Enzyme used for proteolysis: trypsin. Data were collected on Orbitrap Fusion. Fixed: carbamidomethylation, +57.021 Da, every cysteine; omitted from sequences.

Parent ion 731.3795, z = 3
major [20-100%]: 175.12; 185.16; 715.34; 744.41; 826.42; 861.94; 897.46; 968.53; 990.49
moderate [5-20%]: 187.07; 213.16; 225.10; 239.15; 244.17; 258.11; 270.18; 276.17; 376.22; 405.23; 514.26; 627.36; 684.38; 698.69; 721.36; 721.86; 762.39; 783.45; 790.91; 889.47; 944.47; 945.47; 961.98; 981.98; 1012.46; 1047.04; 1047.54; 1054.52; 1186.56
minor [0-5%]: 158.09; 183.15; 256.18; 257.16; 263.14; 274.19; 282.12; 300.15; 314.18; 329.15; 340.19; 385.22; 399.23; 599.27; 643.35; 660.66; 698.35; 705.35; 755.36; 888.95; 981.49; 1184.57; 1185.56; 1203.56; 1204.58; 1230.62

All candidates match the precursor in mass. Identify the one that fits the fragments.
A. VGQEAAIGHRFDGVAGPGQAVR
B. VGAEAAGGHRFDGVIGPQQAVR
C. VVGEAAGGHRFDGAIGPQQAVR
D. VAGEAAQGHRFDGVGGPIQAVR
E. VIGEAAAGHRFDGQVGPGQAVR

Best fit: E

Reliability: confident
Interpreted peaks:
- 158.09: y1-17
- 175.12: y1
- 185.16: a2
- 187.07: int GE
- 213.16: b2
- 257.16: y2-17
- 258.11: int GEA
- 270.18: b3
- 274.19: y2
- 300.15: int IGE
- 314.18: y6^2
- 329.15: int GEAA
- 399.23: b4
- 627.36: y6
- 660.66: y20^3
- 684.38: y7
- 705.35: b14^2
- 762.39: y14^2
- 783.45: y8
- 790.91: y15^2
- 826.42: y16^2
- 861.94: y17^2
- 888.95: y18-17^2
- 897.46: y18^2
- 961.98: y19^2
- 968.53: y10
- 981.49: y20-18^2
- 981.98: y20-17^2
- 990.49: y20^2
- 1047.04: y21^2
- 1047.54: y21^2+i
- 1230.62: y12
Probable second peptide in the scan: VREQSDPIEMVR (2+, m/z 729.87): b2 256.18, b3 385.22, y3 405.23, b6 715.34, y6 744.41, b9 1054.52, b10 1185.56, y10 1203.56